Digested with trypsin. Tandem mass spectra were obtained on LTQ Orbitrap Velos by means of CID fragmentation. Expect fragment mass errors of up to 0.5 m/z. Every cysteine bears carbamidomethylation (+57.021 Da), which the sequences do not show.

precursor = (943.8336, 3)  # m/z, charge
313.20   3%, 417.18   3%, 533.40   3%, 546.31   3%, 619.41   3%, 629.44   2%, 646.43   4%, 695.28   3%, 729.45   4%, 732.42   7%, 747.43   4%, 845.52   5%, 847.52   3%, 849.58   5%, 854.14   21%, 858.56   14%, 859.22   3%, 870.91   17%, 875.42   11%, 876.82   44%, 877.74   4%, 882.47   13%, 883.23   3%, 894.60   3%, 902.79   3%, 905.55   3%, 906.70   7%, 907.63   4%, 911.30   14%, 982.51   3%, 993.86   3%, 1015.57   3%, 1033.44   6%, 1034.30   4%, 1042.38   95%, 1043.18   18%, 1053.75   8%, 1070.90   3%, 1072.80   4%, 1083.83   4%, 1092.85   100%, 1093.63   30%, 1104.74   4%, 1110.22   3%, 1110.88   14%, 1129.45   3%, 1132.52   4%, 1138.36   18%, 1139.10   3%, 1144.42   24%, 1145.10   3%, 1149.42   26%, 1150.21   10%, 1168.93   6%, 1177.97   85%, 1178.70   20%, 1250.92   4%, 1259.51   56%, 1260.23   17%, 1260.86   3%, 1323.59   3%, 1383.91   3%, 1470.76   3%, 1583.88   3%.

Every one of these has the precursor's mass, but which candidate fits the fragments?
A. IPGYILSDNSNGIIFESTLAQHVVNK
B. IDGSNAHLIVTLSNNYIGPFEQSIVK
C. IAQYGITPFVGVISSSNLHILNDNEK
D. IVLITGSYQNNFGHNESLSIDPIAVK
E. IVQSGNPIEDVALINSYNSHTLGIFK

The peptide is IAQYGITPFVGVISSSNLHILNDNEK (C). Matched b and y ions stand at 2 for A, 2 for B, 19 for C, 5 for D and 3 for E.

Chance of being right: 0.99
Peak assignments: b3 313.20 | b5 533.40 | y5 619.41 | b6 646.43 | b7-H2O 729.45 | y6 732.42 | b7 747.43 | y7 845.52 | y16 2+ 870.91 | y24-H2O 3+ or y24-NH3 3+ 876.82 | y24 3+ 882.47 | y17-H2O 2+ or y17-NH3 2+ 911.30 | y8 982.51 | y18 2+ 993.86 | y19 2+ 1042.38 | y20 2+ 1092.85 | y21 2+ 1149.42 | y22 2+ 1177.97 | y23 2+ 1259.51 | y13 1470.76 | y14 1583.88